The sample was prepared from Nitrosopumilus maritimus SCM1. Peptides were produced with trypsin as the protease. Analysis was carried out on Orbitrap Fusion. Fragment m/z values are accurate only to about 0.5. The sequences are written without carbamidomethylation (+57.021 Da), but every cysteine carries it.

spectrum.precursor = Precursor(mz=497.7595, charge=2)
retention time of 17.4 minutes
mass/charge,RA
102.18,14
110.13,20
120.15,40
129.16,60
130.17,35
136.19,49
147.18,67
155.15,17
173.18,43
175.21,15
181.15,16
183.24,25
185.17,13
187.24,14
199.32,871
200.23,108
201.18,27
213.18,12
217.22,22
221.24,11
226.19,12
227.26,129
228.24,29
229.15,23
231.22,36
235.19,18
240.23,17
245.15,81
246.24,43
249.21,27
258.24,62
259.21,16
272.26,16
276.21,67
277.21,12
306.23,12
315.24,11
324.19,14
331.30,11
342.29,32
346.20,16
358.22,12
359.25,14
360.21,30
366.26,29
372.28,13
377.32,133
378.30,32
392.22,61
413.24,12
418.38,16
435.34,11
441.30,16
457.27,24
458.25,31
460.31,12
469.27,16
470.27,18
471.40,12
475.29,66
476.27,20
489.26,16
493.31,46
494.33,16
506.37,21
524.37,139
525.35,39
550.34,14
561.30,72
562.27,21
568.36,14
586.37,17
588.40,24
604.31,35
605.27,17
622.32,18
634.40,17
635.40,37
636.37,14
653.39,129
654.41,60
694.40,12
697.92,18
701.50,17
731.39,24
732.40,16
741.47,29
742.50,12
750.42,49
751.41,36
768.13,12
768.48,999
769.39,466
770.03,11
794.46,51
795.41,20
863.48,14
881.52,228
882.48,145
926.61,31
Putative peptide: LIDEFTEK [almost certain]
Mods: none
Elemental formula: C45H71N9O16
Theoretical neutral mass: 993.5019 Da
Intensity explained: 67%
From protein: Carboxyl transferase (Nmar_0272, A9A340)
Residues: 458-465
Precursor neutral mass: 993.504 Da
Residues the ladder does not order: none
Fragment annotation: imm. F = 120.15, y1-H2O = 129.16, y1 = 147.18, a2 = 199.32, b2 = 227.26, y2-H2O = 258.24, y2 = 276.21, b3 = 342.29, y3-NH3 = 360.21, y3 = 377.32, y3 iso1 = 378.30, y4-H2O = 506.37, y4 = 524.37, y4 iso1 = 525.35, y5-H2O = 635.40, y5 = 653.39, y5 iso1 = 654.41, y6-H2O = 750.42, y6 = 768.48, y6 iso1 = 769.39, y7 = 881.52, y7 iso1 = 882.48